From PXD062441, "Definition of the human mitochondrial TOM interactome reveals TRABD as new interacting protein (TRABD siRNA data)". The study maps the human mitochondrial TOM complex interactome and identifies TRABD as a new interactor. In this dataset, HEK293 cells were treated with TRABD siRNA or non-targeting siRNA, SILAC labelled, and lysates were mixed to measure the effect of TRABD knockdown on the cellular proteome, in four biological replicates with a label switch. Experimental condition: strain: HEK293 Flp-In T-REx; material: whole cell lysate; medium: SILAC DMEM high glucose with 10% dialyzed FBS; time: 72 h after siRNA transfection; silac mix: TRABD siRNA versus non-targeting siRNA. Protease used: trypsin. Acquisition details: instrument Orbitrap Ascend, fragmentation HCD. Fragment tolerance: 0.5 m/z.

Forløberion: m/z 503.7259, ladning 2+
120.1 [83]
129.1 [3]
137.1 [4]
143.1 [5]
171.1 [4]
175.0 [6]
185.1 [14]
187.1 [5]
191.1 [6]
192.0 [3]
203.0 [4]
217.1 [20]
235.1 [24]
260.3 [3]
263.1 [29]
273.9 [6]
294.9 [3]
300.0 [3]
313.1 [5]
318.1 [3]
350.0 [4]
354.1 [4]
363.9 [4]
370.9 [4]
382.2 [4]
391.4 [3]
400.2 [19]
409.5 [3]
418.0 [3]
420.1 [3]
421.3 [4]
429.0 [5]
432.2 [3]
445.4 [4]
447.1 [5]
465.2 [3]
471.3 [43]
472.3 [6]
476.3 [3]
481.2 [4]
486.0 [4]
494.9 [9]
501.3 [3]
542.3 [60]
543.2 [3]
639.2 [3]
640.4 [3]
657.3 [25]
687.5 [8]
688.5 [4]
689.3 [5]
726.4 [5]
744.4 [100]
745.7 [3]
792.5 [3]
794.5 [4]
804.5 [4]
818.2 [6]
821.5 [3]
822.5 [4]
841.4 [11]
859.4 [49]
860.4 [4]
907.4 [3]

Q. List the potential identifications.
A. FDSDAASQR[+10.0083] (prob. 0.99)

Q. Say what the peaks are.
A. 185.1 = y1, 235.1 = a2, 263.1 = b2, 313.1 = y2, 382.2 = y3-H2O, 400.2 = y3, 447.1 = b4-H2O, 465.2 = b4, 471.3 = y4, 472.3 = y4 13C, 494.9 = precursor-H2O++, 542.3 = y5, 543.2 = y5 13C, 639.2 = y6-H2O, 657.3 = y6, 726.4 = y7-H2O, 744.4 = y7, 822.5 = b8, 841.4 = y8-H2O, 859.4 = y8, 860.4 = y8 13C

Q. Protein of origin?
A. HLA class I histocompatibility antigen, A alpha chain (HLA-A, P04439), residues 60 to 68.

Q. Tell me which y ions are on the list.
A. y1, y2, y3, y4, y5, y6, y7 and y8.